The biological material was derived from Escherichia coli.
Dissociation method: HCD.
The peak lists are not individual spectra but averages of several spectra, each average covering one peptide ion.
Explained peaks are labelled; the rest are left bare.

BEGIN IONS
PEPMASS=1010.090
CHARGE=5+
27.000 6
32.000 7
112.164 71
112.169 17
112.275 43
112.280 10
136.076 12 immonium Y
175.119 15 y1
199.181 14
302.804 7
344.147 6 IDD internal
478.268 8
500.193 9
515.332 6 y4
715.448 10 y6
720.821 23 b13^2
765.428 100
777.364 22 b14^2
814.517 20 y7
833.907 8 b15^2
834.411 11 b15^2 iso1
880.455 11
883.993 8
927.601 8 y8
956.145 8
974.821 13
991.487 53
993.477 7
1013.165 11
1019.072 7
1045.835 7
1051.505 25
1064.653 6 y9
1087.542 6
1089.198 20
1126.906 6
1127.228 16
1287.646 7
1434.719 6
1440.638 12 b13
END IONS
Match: TTAAC(cam)ESLGKEYEILLIDDGSSDN(deam)SAHMLVEASQ(deam)AEGSHIVSILLNR
Probability correct: 60%